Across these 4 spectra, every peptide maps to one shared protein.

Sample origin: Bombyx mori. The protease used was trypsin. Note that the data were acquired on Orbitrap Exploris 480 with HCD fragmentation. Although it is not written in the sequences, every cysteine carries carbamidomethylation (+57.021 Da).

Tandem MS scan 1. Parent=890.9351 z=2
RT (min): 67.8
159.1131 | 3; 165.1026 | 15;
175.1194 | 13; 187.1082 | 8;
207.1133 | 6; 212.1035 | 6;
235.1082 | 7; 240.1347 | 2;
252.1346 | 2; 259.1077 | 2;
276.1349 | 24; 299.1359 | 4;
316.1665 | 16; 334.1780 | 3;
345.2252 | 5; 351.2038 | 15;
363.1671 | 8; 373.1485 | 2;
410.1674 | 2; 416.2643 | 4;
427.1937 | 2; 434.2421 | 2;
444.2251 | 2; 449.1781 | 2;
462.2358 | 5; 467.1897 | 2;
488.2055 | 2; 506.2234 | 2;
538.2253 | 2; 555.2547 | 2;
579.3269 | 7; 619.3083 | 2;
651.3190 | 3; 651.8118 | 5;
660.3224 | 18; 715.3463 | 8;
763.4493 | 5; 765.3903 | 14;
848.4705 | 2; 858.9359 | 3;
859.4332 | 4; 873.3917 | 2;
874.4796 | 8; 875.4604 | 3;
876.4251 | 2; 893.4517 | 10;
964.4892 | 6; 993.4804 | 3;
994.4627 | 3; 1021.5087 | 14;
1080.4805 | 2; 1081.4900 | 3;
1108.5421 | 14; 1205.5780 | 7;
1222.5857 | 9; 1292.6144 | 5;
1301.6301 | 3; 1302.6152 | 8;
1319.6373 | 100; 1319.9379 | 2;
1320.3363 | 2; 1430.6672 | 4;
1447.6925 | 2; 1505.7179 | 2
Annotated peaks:
y1 175.12
y3 345.23
y4 416.26
y5 579.33
y7 765.39
y8 893.45
y9 964.49
y10 1021.51
y11 1108.54
y12 1222.59
y13 1319.64
y13^2+ 660.32
y14 1447.69
b2 187.11
b3 334.18
b4 462.24
y8-NH3 876.43
y13-H2O 1301.63
y13-NH3 1302.62
y13-H2O^2+ 651.32
y13-NH3^2+ 651.81
y14-NH3 1430.67
y14-H2O^2+ 715.35
b3-H2O 316.17
b4-H2O 444.23
a2 159.11
a4 434.24
int. SF-CO 207.11
int. PN 212.10
int. SF 235.11
int. FQ 276.13
int. PNS 299.14
int. SFQ 363.17
int. QPNS 427.19
int. PNSGAQ 555.25
Match: VSFQPNSGAQGEYAGLR [99%]

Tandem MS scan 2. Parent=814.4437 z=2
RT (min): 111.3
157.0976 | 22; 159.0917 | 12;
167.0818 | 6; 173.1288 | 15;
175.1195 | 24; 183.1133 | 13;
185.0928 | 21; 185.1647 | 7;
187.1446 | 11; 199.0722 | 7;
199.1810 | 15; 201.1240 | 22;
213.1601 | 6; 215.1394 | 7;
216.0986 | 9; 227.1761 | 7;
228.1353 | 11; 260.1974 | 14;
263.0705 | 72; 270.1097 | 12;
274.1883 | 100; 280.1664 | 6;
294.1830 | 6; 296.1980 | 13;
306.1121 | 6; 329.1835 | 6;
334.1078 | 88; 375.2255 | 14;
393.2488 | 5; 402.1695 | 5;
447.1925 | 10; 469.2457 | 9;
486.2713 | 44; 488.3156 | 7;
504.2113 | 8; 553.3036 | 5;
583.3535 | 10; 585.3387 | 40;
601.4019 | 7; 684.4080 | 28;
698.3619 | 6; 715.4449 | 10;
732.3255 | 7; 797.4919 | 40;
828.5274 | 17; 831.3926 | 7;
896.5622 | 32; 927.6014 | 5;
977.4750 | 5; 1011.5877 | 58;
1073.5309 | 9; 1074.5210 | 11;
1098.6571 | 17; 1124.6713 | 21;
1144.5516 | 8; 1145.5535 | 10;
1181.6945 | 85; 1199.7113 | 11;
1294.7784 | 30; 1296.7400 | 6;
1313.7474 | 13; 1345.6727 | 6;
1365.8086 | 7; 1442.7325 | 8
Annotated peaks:
y1 175.12
y2 274.19
y4 486.27
y5 585.34
y6 684.41
y7 797.49
y8 896.56
y9 1011.59
y10 1124.67
y11 1181.69
y12 1294.78
y13 1365.81
b2 263.07
b3 334.11
b4 447.19
b5 504.21
b7 732.33
b8 831.39
y4-NH3 469.25
b2-CH4SO 199.07
b3-CH4SO 270.11
b6-CH4SO 553.30
a3 306.11
int. VL-CO 185.16
int. VL 213.16
int. VVP 296.20
Match: M[Oxidation]DALGLDVLVVPDVR [99%]

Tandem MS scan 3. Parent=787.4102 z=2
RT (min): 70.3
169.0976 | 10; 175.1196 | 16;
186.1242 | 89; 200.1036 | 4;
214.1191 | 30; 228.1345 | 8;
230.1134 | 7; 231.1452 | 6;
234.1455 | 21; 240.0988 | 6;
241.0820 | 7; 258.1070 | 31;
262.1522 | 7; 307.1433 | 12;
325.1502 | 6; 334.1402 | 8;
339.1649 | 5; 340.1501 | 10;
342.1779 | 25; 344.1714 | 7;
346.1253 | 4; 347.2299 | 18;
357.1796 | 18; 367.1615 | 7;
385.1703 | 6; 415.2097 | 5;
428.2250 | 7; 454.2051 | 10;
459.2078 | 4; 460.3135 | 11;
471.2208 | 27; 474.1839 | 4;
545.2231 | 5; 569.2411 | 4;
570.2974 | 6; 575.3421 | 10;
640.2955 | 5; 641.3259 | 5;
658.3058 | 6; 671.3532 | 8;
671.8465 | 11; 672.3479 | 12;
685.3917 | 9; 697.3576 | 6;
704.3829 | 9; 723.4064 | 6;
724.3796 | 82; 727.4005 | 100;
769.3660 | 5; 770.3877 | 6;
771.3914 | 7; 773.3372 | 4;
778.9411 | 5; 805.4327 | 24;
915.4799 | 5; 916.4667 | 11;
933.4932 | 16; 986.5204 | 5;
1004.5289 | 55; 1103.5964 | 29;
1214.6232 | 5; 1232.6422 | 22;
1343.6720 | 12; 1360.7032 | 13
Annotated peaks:
y2 234.15
y3 347.23
y4 460.31
y5 575.34
y6 704.38
y7 805.43
y8 933.49
y9 1004.53
y10 1103.60
y11 1232.64
y12 1360.70
b2 214.12
b3 342.18
b4 471.22
b6 641.33
y8-H2O 915.48
y8-NH3 916.47
y9-H2O 986.52
y11-H2O 1214.62
y12-NH3 1343.67
y12-H2O^2+ 671.85
b3-NH3 325.15
a2 186.12
int. AQ 200.10
int. VQ 228.13
int. QT 230.11
int. QE-H2O 240.10
int. QE 258.11
int. VQE-H2O 339.16
int. TED 346.13
int. VQE 357.18
int. TEDI 459.21
int. QTED 474.18
y12-H2O^2+ M+1 672.35
Match: NVQEVAQTEDILSK [99%]

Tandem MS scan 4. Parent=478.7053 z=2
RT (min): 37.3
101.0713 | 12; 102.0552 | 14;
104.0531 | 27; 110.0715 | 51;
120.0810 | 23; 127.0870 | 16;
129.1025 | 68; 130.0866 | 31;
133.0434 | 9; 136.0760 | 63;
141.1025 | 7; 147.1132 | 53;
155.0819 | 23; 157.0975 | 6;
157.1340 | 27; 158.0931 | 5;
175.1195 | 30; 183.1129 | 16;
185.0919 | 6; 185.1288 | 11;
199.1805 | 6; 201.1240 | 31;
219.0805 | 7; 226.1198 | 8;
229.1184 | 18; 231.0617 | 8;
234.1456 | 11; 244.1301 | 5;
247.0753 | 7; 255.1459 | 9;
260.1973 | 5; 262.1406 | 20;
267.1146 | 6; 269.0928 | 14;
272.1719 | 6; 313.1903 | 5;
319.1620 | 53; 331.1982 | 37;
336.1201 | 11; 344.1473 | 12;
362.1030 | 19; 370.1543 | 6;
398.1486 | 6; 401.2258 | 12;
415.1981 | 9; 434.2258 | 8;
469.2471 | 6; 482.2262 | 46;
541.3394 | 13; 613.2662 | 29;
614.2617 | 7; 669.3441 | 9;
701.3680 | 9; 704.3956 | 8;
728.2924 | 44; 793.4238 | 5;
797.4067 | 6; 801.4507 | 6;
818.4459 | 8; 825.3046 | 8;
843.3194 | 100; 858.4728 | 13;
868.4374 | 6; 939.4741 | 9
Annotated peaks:
y1 147.11
y2 262.14
y3 319.16
y4 482.23
y5 613.27
y6 728.29
y7 843.32
b2 229.12
b3 344.15
y1-H2O 129.10
y1-NH3 130.09
y2-H2O 244.13
y7-H2O 825.30
a2 201.12
int. DM-CO 219.08
int. DD 231.06
int. DM 247.08
int. YGD 336.12
int. DDM 362.10
Imm-M 104.05
Imm-Y 136.08
Match: IDDMYGDK [99%]
Likely co-fragmented peptide: ALLAQAAQHQTQR [z=3] - y1 175.12, b2 185.13, y5 669.34, y6 797.41, y7 868.44, y8 939.47

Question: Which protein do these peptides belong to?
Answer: Glycine cleavage system P protein (A0A8R2DPA1).

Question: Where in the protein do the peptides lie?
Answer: MDALGLDVLVVPDVR (225-239), NVQEVAQTEDILSK (483-496), VSFQPNSGAQGEYAGLR (601-617), IDDMYGDK (981-988).

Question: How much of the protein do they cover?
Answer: 5% of the sequence (54 out of 1001 residues).